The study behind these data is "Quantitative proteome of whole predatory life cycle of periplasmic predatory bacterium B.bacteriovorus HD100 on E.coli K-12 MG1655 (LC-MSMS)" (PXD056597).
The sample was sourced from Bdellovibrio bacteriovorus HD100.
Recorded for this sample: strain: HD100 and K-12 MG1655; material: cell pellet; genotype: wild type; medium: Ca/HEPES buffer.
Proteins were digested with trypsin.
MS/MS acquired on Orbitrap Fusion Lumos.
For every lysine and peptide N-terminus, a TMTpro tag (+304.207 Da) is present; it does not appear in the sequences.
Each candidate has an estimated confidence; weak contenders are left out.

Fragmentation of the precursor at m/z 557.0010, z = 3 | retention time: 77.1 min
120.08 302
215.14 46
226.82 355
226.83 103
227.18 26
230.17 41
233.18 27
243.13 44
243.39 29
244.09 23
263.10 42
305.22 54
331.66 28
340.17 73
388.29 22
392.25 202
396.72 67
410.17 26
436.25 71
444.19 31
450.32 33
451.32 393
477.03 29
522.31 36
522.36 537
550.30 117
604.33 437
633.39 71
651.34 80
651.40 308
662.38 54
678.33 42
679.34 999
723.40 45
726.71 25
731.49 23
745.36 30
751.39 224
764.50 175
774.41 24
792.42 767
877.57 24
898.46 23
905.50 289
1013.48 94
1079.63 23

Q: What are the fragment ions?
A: internal EI-CO (215.14), internal II (227.18), internal EI (243.13), internal NE (244.09), intact tag (305.22), b1 (436.25), y1 (451.32), a2 (522.31), y2 (522.36), b2 (550.30), y3-H2O (633.39), a3 (651.34), y3 (651.40), b3 (679.34), b4-H2O (774.41), b4 (792.42), y5 (877.57), b5 (905.50)

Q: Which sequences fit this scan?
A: MNEIILEAK
Match confidence: 0.99

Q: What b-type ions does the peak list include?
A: b1, b2, b3, b4 and b5.

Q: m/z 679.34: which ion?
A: The m/z 679.34 peak is b3, meaning the first 3 residues (MNE), charge 1+.

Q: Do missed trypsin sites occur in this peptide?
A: No.